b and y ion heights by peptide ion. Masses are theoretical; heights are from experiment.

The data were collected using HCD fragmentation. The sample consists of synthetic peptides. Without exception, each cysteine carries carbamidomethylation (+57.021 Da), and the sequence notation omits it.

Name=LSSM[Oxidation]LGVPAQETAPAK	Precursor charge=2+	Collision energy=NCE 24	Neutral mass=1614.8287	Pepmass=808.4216
mass	INTENSITY	label
315.20	0.11	y3
386.24	0.03	y4
435.19	0.09	b4
487.29	0.03	y5
548.27	0.07	b5
605.30	0.04	b6
616.33	0.02	y6
664.85	0.02	y13^2
704.36	0.19	b7
708.36	0.03	y14^2
744.39	0.02	y7
815.43	0.01	y8
912.48	1.00	y9
1011.55	0.06	y10
1068.57	0.26	y11
1181.65	0.07	y12
1301.64	0.02	b13

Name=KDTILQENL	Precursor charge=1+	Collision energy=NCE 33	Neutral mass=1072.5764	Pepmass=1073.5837
mass	INTENSITY	label
132.10	0.04	y1
244.13	1.00	b2
246.14	0.09	y2
345.18	0.36	b3
375.19	0.09	y3
458.26	0.60	b4
503.25	0.13	y4
571.34	0.63	b5
616.33	0.10	y5
699.40	0.38	b6
828.45	0.39	b7
942.49	0.18	b8

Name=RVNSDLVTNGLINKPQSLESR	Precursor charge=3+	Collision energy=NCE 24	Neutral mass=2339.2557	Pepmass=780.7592
mass	INTENSITY	label
262.15	0.20	y2
528.78	0.20	b10^2
784.43	0.20	b7
816.42	1.00	y7
1058.56	0.40	y9

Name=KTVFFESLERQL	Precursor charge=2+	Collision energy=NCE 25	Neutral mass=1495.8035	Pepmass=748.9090
mass	INTENSITY	label
132.10	0.04	y1
230.15	0.36	b2
260.16	0.12	y2
329.22	0.43	b3
416.26	0.36	y3
476.29	0.36	b4
545.30	0.24	y4
619.33	0.24	b10^2
623.36	0.31	b5
658.39	0.23	y5
683.36	0.74	b11^2
745.42	0.77	y6
752.40	0.21	b6
874.46	0.82	y7
952.51	0.11	b8
1021.53	0.94	y8
1081.56	0.15	b9
1168.60	1.00	y9
1237.66	0.11	b10
1267.67	0.63	y10
1368.72	0.54	y11

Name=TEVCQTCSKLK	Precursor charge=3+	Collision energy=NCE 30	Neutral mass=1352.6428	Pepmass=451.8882
mass	INTENSITY	label
147.11	0.23	y1
231.10	0.86	b2
260.20	0.17	y2
318.18	0.04	y5^2
330.17	0.08	b3
368.70	0.07	y6^2
388.29	0.08	y3
432.73	0.04	y7^2
475.32	0.21	y4
490.20	0.04	b4
512.75	1.00	y8^2
562.28	0.67	y9^2
626.80	0.15	y10^2
635.35	0.34	y5
736.40	0.50	y6
864.46	0.39	y7
1024.49	0.20	y8

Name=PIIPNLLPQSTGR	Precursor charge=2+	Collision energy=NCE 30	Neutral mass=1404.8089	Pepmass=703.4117
mass	INTENSITY	label
211.14	0.65	b2
324.23	0.15	b3
535.32	0.01	b5
541.80	0.13	y10^2
598.34	0.08	y11^2
645.33	0.28	y6
648.41	0.02	b6
758.42	0.08	y7
871.50	0.04	y8
985.54	0.05	y9
1082.60	1.00	y10
1195.68	0.08	y11

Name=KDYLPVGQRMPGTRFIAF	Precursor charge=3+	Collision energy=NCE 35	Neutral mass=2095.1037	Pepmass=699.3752
mass	INTENSITY	label
166.09	0.12	y1
237.12	0.06	y2
244.13	0.14	b2
407.19	0.06	b3
520.28	0.06	b4
662.35	0.03	y11^2
690.86	0.05	y12^2
716.40	0.04	b6
740.40	0.05	y13^2
788.92	1.00	y14^2
845.47	0.17	y15^2
908.50	0.08	y8
927.00	0.30	y16^2
984.51	0.31	y17^2
1039.54	0.03	y9

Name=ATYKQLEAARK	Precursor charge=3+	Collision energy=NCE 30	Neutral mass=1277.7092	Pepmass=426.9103
mass	INTENSITY	label
147.11	0.41	y1
173.09	0.28	b2
223.15	0.17	y4^2
287.67	0.04	y5^2
296.66	0.04	b5^2
303.21	0.07	y2
344.21	0.04	y6^2
374.25	0.28	y3
408.24	0.15	y7^2
417.72	0.07	b7^2
445.29	1.00	y4
472.29	0.55	y8^2
553.82	0.82	y9^2
574.33	0.65	y5
592.31	0.29	b5
604.34	0.46	y10^2
687.41	0.46	y6
705.39	0.16	b6
815.47	0.66	y7
943.57	0.06	y8

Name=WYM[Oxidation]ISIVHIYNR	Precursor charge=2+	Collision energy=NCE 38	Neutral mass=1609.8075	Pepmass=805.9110
mass	INTENSITY	label
175.12	0.31	y1
289.16	0.08	y2
350.15	0.27	b2
452.23	0.31	y3
497.19	0.25	b3
501.28	0.03	y8^2
565.31	0.31	y4
702.37	0.68	y5
801.44	0.59	y6
914.52	0.38	y7
1001.55	1.00	y8
1114.64	0.48	y9
1261.67	0.03	y10

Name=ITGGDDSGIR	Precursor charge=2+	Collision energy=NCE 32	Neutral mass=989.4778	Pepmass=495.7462
mass	INTENSITY	label
175.12	0.05	y1
215.14	0.14	b2
345.22	0.03	y3
432.26	0.19	y4
439.20	0.04	y9^2
547.28	0.13	y5
662.31	0.05	y6
719.33	0.15	y7
776.35	1.00	y8
877.40	0.62	y9

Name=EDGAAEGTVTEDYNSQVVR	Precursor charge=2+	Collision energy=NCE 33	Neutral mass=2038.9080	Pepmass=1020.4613
mass	INTENSITY	label
175.12	0.19	y1
245.08	0.03	b2
274.19	0.09	y2
302.10	0.19	b3
373.14	0.12	b4
373.26	0.08	y3
444.17	0.09	b5
501.31	0.05	y4
573.22	0.05	b6
588.35	0.15	y5
630.24	0.03	b7
702.39	0.16	y6
865.45	0.51	y7
980.48	0.38	y8
1109.52	0.31	y9
1210.57	1.00	y10
1309.64	0.44	y11
1410.69	0.25	y12
1467.71	0.65	y13
1596.75	0.27	y14
1667.79	0.13	y15

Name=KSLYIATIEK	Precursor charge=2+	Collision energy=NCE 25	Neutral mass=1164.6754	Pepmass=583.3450
mass	INTENSITY	label
147.11	0.17	y1
216.13	0.12	b2
276.16	0.12	y2
329.22	0.08	b3
389.24	0.05	y3
490.29	0.08	y4
492.28	0.08	b4
561.32	0.21	y5
605.37	0.10	b5
674.41	0.21	y6
676.40	0.06	b6
777.45	0.06	b7
837.47	0.29	y7
890.53	0.11	b8
950.56	0.34	y8
1019.58	0.22	b9
1037.59	1.00	y9